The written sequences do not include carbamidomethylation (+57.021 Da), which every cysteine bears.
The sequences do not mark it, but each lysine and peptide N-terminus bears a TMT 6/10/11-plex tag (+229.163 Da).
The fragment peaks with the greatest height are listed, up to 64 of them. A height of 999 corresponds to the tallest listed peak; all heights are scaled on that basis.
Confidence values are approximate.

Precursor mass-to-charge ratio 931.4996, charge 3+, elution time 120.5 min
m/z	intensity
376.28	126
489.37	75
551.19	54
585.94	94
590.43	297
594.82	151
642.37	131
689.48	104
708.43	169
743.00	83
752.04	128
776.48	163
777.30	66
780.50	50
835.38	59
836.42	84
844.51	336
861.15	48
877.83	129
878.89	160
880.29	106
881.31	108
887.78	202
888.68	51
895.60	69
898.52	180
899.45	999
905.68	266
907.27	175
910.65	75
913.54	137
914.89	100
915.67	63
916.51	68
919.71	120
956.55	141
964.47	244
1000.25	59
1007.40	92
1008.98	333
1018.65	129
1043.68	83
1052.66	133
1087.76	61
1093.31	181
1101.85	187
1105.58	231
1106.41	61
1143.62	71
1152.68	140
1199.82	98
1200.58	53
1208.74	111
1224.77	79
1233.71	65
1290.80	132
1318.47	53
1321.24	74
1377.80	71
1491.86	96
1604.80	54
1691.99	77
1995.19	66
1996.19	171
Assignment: DSSFGLQHSLNSGQSLESVTLK
Estimated confidence: confident
PTMs: only the fixed ones
Mass error: +0.4 ppm
Intensity explained: 58%
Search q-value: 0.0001
Protein match: C2 domain-containing protein 3 (C2CD3, Q4AC94)
Taxon: Homo sapiens
Stretches of unproven order: S2-L6
Fragment matches: 376.28 is y1, 489.37 is y2, 590.43 is y3, 689.48 is y4, 776.48 is y5, 905.68 is y6, 1018.65 is y7, 1105.58 is y8, 1233.71 is y9, 1290.80 is y10, 1377.80 is y11, 1491.86 is y12, 1604.80 is y13, 1691.99 is y14, 914.89 is y15(2+), 1224.77 is y21(2+), 836.42 is b6, 964.47 is b7, 551.19 is b8(2+), 594.82 is b9(2+), 708.43 is b11(2+), 752.04 is b12(2+), 780.50 is b13(2+), 844.51 is b14(2+), 887.78 is b15(2+), 1008.98 is b17(2+), 1052.66 is b18(2+), 1152.68 is b20(2+), 1087.76 is y8-H2O, 743.00 is b12-H2O(2+), 835.38 is b14-H2O(2+), 878.89 is b15-H2O(2+), 1000.25 is b17-H2O(2+), 1043.68 is b18-H2O(2+), 1093.31 is b19-H2O(2+), 1143.62 is b20-H2O(2+), 777.30 is y5 isotope, 1106.41 is y8 isotope

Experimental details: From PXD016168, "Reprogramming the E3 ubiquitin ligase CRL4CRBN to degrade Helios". Species: Homo sapiens. Experimental condition: run type: fraction series; strain: Jurkat; material: cells; health: T-cell acute lymphoblastic leukemia cell line; time: 4 hours; tmt channels: vehicle (DMSO) x3, ALV1 1 µM, ALV2 1 µM; fraction: 3. The protease used was trypsin. Tandem mass spectra were obtained on Orbitrap Fusion Lumos by means of CID fragmentation. Fragment m/z values are accurate only to about 0.5.